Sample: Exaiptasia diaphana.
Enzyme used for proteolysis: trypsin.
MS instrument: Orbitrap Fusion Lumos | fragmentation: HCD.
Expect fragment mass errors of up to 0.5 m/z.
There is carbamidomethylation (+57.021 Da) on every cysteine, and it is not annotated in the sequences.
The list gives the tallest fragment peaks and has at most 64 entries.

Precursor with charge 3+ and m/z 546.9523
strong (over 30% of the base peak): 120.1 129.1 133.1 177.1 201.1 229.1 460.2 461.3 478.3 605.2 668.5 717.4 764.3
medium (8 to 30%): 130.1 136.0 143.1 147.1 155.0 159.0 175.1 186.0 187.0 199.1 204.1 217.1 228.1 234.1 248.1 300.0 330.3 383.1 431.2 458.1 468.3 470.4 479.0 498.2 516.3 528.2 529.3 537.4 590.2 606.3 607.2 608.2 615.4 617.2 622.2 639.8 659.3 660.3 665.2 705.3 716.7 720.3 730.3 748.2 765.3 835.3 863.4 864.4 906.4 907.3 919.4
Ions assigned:
Imm-F 120.1
y1-H2O+ 129.1
y1+ 147.1
y2+ 248.1
b4+ 458.1
y4+ 460.2
b10++ or y5-NH3+ 590.2
b5+ 605.2
y5+ 607.2
y5+ isotope 608.2
y6+ 720.3
y7+ 835.3
y8+ 906.4
b8+ 919.4
Sequence: KSELFQADIFPDTK 99%
PTMs: none
Mass error: +3.0 ppm
Backbone bonds with an ion: 9 of 13
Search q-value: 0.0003
Species: Exaiptasia diaphana
Precursor neutral mass: 1637.835 Da